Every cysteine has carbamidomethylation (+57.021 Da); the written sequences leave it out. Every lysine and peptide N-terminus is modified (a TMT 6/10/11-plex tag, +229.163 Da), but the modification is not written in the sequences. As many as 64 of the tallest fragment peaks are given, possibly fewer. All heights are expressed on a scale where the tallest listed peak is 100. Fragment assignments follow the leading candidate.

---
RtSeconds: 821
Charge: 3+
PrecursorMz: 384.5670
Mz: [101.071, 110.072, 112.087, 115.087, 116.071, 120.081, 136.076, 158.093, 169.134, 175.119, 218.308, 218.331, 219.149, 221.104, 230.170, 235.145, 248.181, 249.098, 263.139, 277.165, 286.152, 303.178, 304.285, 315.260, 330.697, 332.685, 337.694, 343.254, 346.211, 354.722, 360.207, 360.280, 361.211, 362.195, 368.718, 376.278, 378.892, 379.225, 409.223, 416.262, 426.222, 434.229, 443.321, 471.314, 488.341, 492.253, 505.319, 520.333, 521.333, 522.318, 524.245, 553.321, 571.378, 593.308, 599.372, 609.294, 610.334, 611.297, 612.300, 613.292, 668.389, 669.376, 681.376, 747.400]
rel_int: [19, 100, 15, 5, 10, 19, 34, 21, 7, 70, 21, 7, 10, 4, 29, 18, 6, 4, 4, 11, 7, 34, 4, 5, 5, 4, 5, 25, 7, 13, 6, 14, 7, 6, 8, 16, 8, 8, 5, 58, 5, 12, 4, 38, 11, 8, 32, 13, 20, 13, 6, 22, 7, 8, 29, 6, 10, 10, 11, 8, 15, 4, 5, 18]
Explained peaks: 110.07 = imm. H; 175.12 = y1; 416.26 = y3; 471.31 = b2; 303.18 = y2; 599.37 = b3; 230.17 = tag ion; 343.25 = b1; 553.32 = y4; 158.09 = y1-NH3; 101.07 = imm. Q; 112.09 = imm. R-NH3; 277.17 = y4^2; 379.23 = parent-NH3^3 13C; 368.72 = b4^2; 378.89 = parent-NH3^3; 571.38 = a3; 286.15 = y2-NH3; 360.21 = b4-NH3^2; 315.26 = a1; 681.38 = y5; 443.32 = a2
Sequence: LQQHLQR - uncertain, 50%; else LQQHIQR - uncertain, 50%

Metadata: Source species: Rattus norvegicus. The sample: material: adenohypophysis; multiplexed conditions: negative control and GnRH (gonadorelin) treated. Proteins were proteolysed with trypsin. Instrument used: Q Exactive HF. Fragmentation used: HCD.